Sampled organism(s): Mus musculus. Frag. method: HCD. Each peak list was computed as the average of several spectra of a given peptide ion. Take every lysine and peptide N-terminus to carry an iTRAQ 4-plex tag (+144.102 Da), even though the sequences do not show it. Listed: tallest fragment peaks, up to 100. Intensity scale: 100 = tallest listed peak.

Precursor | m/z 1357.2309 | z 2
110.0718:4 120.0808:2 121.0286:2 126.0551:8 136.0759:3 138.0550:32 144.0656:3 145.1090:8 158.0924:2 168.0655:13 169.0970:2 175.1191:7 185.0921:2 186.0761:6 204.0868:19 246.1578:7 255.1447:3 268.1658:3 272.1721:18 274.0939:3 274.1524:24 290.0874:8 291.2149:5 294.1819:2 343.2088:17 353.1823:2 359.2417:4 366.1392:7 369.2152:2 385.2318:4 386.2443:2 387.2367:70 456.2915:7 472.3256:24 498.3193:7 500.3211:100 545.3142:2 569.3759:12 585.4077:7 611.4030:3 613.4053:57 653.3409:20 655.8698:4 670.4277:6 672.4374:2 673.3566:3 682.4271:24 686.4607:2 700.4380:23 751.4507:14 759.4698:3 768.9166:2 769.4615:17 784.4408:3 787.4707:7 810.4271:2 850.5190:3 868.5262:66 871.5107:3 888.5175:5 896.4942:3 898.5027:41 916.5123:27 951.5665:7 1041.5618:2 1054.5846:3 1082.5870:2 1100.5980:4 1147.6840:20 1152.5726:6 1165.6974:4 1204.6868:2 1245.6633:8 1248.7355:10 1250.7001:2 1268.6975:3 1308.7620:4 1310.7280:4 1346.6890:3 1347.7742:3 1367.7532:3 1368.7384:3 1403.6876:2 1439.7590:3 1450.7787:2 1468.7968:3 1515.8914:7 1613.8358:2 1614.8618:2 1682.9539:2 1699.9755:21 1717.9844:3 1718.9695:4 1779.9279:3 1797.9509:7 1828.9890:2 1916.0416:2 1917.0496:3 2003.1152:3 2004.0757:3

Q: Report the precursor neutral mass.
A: In daltons, 2712.447, from (m/z − 1.00728) × 2.

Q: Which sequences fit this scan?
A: ELILSSEPSPAVTPVT(+79.97)PTTLIAPR 0.98

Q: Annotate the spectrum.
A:
intact tag 145.1090
y1-NH3+ 158.0924
internal-PA 169.0970
y1+ 175.1191
internal-PS 185.0921
a1+ 246.1578
y2-NH3+ 255.1447
internal-PAV 268.1658
y2+ 272.1721
b1+ 274.1524
y3+ 343.2088
internal-PSPA 353.1823
a2+ 359.2417
internal-PAVT 369.2152
b2+ 387.2367
y4+ 456.2915
a3+ 472.3256
b3+ 500.3211
y5+ 569.3759
a4+ 585.4077
b4+ 613.4053
y6+ 670.4277
a5+ 672.4374
b5-H2O+ 682.4271
b5+ 700.4380
a6+ 759.4698
b6-H2O+ 769.4615
b6+ 787.4707
y8-H2O+ 850.5190
y8+ 868.5262
a7+ 888.5175
b7-H2O+ 898.5027
b7+ 916.5123
y9-H3PO4+ 951.5665
b9-H2O+ 1082.5870
b9+ 1100.5980
y11-H3PO4+ 1147.6840
y11+ 1245.6633
y12-H3PO4+ 1248.7355
b11+ 1268.6975
b12+ 1367.7532
b12+ isotope 1368.7384
b13+ 1468.7968
y15-H3PO4+ 1515.8914
y17-H3PO4+ 1699.9755
y17-H2O+ 1779.9279
y17+ 1797.9509
y19-H3PO4+ 1916.0416
y19-H3PO4+ isotope 1917.0496